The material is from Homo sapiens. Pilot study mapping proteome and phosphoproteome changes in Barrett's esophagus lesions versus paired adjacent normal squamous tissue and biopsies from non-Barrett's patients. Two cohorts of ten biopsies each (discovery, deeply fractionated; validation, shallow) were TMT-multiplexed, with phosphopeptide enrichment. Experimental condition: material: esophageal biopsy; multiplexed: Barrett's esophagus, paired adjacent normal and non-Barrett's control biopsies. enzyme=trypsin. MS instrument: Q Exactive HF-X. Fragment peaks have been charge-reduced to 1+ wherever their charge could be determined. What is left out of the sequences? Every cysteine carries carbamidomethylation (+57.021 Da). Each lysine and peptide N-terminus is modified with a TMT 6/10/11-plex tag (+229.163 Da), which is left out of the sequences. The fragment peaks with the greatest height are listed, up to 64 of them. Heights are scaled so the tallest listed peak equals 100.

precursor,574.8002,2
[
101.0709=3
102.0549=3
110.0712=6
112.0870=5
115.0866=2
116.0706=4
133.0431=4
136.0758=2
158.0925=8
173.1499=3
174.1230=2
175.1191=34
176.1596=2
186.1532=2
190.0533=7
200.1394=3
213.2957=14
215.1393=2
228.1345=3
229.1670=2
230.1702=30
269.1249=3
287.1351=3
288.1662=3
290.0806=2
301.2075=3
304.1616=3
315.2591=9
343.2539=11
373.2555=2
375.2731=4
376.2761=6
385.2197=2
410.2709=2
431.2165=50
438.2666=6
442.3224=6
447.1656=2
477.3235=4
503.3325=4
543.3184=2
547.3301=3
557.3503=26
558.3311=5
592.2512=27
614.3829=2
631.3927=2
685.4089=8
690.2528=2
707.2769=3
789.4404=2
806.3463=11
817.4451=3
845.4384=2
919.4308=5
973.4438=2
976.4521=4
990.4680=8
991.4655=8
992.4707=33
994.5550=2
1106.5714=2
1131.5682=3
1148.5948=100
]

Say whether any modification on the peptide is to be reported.
None to report.

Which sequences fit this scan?
IVDQCER
P(correct): 0.98
Lower-ranked matches: none in contention

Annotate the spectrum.
101.0709 (imm. Q), 102.0549 (imm. E), 112.0870 (imm. R-NH3), 133.0431 (imm. C(cam)), 158.0925 (y1-NH3), 175.1191 (y1), 230.1702 (intact tag), 287.1351 (y2-NH3), 304.1616 (y2), 315.2591 (a1), 343.2539 (b1), 442.3224 (b2), 447.1656 (y3-NH3), 557.3503 (b3), 592.2512 (y4), 685.4089 (b4), 690.2528 (y5-NH3), 707.2769 (y5), 806.3463 (y6), 817.4451 (a5), 845.4384 (b5), 1148.5948 (parent)

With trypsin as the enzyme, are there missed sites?
No missed cleavages.

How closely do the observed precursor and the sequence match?
Calc. m/z 574.8002, error 0.0 ppm.

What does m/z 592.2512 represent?
m/z 592.2512 is due to y4, that is, the last 4 residues (QCER), charge 1+.